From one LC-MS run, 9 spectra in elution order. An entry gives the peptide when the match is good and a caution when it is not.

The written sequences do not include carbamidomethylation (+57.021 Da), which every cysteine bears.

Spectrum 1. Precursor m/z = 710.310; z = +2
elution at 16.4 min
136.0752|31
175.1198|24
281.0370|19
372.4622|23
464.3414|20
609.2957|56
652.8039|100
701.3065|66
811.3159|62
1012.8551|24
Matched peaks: y1 +R (175.1198) | y5 (609.2957) | y11²⁺ (652.8039) | b7 (811.3159) | parent-H2O²⁺ (701.3065) | imm Y (136.0752)
Plausible peptides:
1. DSYSSRDYPSSR (0.90)

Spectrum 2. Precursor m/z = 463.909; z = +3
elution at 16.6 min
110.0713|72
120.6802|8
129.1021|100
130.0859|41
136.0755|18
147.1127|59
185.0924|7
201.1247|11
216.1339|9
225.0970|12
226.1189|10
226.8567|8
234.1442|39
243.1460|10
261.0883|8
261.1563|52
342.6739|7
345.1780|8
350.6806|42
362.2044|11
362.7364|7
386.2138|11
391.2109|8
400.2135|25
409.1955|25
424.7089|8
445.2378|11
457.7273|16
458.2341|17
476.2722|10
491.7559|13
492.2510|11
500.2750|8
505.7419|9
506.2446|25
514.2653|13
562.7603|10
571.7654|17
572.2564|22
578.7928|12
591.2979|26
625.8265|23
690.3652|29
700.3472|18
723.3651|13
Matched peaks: y1 +K (147.1127) | y2 +S (234.1442) | y4 +LE (476.2722) | y5 +D (591.2979) | y6 +V (690.3652) | b3 +HRD (409.1955) | b4 +Y (572.2564) | b5 +K (700.3472) | b5²⁺ (350.6806) | b6²⁺ +V (400.2135) | b7²⁺ +D (457.7273) | b8²⁺ +L (514.2653) | b9²⁺ +E (578.7928) | y1-H2O (129.1021) | y1-NH3 (130.0859) | y2-H2O (216.1339) | y3-H2O (345.1780) | b6-H2O²⁺ (391.2109) | parent-NH3³⁺ (458.2341) | imm H (110.0713) | imm Y (136.0755)
Plausible peptides:
1. HRDYKVDLESK (0.99)

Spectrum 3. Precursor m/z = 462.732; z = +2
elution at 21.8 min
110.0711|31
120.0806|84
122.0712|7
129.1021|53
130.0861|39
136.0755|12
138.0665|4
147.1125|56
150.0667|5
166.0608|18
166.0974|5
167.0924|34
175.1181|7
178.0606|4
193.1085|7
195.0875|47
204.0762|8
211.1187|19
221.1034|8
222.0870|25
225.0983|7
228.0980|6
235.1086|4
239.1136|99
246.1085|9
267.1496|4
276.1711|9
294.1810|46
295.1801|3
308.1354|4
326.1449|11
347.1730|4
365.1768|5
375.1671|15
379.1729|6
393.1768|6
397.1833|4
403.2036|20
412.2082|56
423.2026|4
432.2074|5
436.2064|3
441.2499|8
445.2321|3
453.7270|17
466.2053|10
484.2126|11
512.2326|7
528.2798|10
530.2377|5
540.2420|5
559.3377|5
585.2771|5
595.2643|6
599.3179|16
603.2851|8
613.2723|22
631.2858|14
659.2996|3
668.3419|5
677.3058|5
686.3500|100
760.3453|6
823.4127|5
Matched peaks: y1 +K (147.1125) | y2 +F (294.1810) | y3 +F (441.2499) | y4 +S (528.2798) | y5 +A (599.3179) | y6 +S (686.3500) | y7 +H (823.4127) | y7²⁺ (412.2082) | b2 +TH (239.1136) | b3 +S (326.1449) | b4 +A (397.1833) | b5 +S (484.2126) | b6 +F (631.2858) | y1-H2O (129.1021) | y1-NH3 (130.0861) | y2-H2O (276.1711) | y6-H2O (668.3419) | y7-H2O²⁺ (403.2036) | b2-H2O (221.1034) | b3-H2O (308.1354) | b4-H2O (379.1729) | b5-H2O (466.2053) | b6-H2O (613.2723) | b7-H2O (760.3453) | a2 (211.1187) | a6 (603.2851) | parent-H2O²⁺ (453.7270) | internal-HS (225.0983) | internal-SAS-H2O (228.0980) | internal-SF (235.1086) | internal-SAS (246.1085) | internal-SASF (393.1768) | imm H (110.0711) | imm F (120.0806)
Plausible peptides:
1. THSASFFK (0.99)

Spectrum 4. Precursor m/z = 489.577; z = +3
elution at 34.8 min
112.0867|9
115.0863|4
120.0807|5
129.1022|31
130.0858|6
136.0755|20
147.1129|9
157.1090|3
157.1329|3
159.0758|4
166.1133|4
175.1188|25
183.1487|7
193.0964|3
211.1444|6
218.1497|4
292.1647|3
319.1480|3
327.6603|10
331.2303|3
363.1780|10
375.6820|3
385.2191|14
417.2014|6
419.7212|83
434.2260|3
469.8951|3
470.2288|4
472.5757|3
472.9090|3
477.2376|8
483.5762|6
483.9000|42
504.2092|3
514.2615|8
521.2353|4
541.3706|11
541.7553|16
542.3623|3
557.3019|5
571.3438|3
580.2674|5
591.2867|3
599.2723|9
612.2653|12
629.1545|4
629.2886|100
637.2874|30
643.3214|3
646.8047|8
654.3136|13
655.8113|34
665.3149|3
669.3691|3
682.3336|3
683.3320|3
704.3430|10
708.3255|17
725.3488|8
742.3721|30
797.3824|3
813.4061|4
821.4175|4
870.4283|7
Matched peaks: y1 +R (175.1188) | y7²⁺ (419.7212) | y8²⁺ +D (477.2376) | b6 (629.2886) | b9 +GLA (870.4283) | b12²⁺ +FQM(+15.99) (646.8047) | y1-H2O (157.1090) | b6-NH3 (612.2653) | parent-H2O³⁺ (483.5762) | parent-NH3³⁺ (483.9000) | imm R-NH3 (112.0867) | imm F (120.0807)
Plausible peptides:
1. QATRGDGLAFQM(+15.99)R (0.40)

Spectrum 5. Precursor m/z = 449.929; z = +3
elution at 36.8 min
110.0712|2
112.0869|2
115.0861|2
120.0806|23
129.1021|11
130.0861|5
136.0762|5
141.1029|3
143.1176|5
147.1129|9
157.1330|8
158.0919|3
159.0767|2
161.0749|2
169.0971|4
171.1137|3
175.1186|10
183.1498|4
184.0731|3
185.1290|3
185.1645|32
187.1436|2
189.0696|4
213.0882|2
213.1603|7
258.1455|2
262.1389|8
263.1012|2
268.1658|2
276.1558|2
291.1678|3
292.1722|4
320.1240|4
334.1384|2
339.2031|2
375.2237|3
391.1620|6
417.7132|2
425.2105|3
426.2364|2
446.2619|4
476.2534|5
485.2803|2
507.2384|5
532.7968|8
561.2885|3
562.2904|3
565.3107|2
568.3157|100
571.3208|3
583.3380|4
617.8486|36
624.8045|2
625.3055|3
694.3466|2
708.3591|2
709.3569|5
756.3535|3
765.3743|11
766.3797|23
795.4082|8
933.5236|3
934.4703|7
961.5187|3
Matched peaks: y1 +R (175.1186) | y4 +YNL (565.3107) | y5 +E (694.3466) | y6 +T (795.4082) | y7²⁺ +R (476.2534) | y8²⁺ +I (532.7968) | y9²⁺ +A (568.3157) | y10²⁺ +V (617.8486) | b2 +LV (213.1603) | y1-NH3 (158.0919) | y7-NH3 (934.4703) | a2 (185.1645) | internal-VA-CO (143.1176) | internal-AI-CO (157.1330) | internal-VA (171.1137) | internal-AI (185.1290) | imm R-NH3 (112.0869) | imm Y (136.0762)
Plausible peptides:
1. LVAIRTEYNLR (0.99)
Probably co-isolated: MGFDAIDK (2+), giving y1 (147.1129) | b2 (189.0696) | y2 (262.1389) | y3 (375.2237) | y4 (446.2619) | y5 (561.2885) | y6 (708.3591) | y7 (765.3743)

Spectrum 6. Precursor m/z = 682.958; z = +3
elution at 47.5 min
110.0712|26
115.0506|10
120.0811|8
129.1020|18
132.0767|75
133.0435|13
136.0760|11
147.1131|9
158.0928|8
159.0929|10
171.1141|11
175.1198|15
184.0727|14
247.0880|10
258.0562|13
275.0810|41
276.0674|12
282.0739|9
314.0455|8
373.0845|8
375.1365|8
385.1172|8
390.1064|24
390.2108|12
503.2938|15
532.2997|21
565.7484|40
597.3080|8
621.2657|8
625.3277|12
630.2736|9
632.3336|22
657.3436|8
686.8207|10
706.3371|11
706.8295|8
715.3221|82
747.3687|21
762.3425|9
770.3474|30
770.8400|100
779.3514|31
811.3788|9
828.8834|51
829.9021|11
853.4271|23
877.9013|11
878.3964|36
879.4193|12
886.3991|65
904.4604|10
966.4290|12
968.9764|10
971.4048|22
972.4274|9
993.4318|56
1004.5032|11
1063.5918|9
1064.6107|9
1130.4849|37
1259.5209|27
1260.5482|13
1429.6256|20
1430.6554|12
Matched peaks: y1 +R (175.1198) | y3 +NT (390.2108) | y4 +I (503.2938) | y5 +E (632.3336) | y6 +D (747.3687) | y7 +M (878.3964) | y8 +D (993.4318) | y9 +H (1130.4849) | y9²⁺ (565.7484) | y10 +E (1259.5209) | y10²⁺ (630.2736) | y11²⁺ +L (686.8207) | y12 +G (1429.6256) | y12²⁺ (715.3221) | y13²⁺ +Q (779.3514) | y14²⁺ +V (828.8834) | y15²⁺ +D (886.3991) | y16²⁺ +C (966.4290) | b2 +NC (275.0810) | b3 +D (390.1064) | y1-NH3 (158.0928) | y10-H2O²⁺ (621.2657) | y13-H2O²⁺ (770.3474) | y13-NH3²⁺ (770.8400) | y15-NH3²⁺ (877.9013) | b2-NH3 (258.0562) | b3-NH3 (373.0845) | a2 (247.0880) | internal-GL (171.1141) | internal-CD (276.0674) | imm H (110.0712) | imm C(cam) (133.0435)
Plausible peptides:
1. NCDVQGLEHDMDEINTR as its M+1 isotope (0.90)

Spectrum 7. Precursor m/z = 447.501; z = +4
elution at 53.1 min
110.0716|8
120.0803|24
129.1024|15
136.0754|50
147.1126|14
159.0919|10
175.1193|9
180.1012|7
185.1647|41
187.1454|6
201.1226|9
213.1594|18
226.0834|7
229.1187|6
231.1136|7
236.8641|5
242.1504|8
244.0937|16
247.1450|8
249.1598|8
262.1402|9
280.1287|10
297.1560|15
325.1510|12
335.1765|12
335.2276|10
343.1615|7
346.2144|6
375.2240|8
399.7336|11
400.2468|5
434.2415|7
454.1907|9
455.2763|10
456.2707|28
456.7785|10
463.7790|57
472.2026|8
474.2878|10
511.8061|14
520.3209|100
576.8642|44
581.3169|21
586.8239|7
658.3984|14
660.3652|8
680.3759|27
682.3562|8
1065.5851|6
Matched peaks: y1 +K (147.1126) | y5²⁺ (335.2276) | y7²⁺ +QE (463.7790) | y8²⁺ +I (520.3209) | y9²⁺ +L (576.8642) | y10²⁺ +Y (658.3984) | b2 +EN (244.0937) | b3 +V (343.1615) | b4 +E (472.2026) | y1-H2O (129.1024) | y8-NH3²⁺ (511.8061) | b2-H2O (226.0834) | b3-H2O (325.1510) | b4-H2O (454.1907) | internal-VE-CO (201.1226) | internal-VE (229.1187) | internal-IQ (242.1504) | imm Y (136.0754)
Plausible peptides:
1. ENVEYLIQELRRPK (0.99)

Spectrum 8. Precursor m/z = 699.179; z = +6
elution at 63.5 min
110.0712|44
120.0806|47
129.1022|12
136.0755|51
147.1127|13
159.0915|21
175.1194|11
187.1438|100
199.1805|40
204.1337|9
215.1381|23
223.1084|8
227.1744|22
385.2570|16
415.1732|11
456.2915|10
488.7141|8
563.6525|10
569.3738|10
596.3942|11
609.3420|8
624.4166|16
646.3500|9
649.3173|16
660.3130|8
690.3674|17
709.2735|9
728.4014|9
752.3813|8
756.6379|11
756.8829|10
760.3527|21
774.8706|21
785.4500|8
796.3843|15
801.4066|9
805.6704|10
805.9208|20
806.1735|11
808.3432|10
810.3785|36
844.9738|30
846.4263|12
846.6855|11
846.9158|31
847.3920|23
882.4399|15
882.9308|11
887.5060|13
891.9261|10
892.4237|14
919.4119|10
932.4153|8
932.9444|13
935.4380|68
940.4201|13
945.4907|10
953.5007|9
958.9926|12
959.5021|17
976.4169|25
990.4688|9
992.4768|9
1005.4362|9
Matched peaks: y1 +R (175.1194) | y3 +PL (385.2570) | y4 +A (456.2915) | y5 +L (569.3738) | y7 +SE (785.4500) | y15²⁺ (844.9738) | y15³⁺ (563.6525) | y16³⁺ +H (609.3420) | y18³⁺ +DQ (690.3674) | b3 +NYH (415.1732) | b5 +MY (709.2735) | b6 +V (808.3432) | b14²⁺ (940.4201) | imm H (110.0712) | imm F (120.0806) | imm Y (136.0755) | imm W (159.0915)
Plausible peptides:
1. NYHMYVYPVHWQFNELDQHPADRILTHSELAPLR (0.90)

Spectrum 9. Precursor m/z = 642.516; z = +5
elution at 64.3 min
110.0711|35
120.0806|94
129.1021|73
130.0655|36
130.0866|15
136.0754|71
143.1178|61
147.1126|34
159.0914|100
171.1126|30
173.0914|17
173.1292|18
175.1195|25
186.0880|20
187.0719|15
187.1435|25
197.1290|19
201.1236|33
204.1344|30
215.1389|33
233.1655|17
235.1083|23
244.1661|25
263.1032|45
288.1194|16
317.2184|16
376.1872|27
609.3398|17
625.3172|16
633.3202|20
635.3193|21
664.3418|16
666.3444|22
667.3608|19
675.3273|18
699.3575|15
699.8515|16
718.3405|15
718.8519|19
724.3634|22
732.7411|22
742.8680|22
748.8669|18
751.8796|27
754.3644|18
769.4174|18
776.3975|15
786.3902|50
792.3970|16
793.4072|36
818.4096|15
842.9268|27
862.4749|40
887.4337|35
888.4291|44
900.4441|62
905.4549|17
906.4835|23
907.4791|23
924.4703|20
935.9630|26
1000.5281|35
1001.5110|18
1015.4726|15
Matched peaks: y1 +K (147.1126) | y2 +G (204.1344) | y3 +I (317.2184) | y11²⁺ (699.3575) | y12²⁺ +S (742.8680) | y13²⁺ +S (786.3902) | y14²⁺ +L (842.9268) | y15²⁺ +D (900.4441) | y16²⁺ +A (935.9630) | b2 +AV (171.1126) | y1-H2O (129.1021) | y1-NH3 (130.0866) | b9-H2O (905.4549) | a2 (143.1178) | a3 (244.1661) | internal-VT-CO (173.1292) | internal-QG (186.0880) | internal-AD (187.0719) | internal-TL-CO (187.1435) | internal-TL-H2O (197.1290) | internal-VT (201.1236) | internal-TL (215.1389) | imm H (110.0711) | imm F (120.0806) | imm Y (136.0754) | imm W (159.0914)
Plausible peptides:
1. AVTLHDQGTTQWADLSSQFYLREEDIGK (0.90)

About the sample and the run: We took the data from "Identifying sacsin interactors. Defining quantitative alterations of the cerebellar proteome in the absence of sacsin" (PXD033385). Species in the dataset: Homo sapiens and Mus musculus. Sample conditions: strain: C57BL/6; material: cerebellum; genotype: Sacs knockout; extract: whole tissue lysate (8 M urea); method: Orbitrap Exploris 480. Cleaved with trypsin. The fragmentation method was HCD.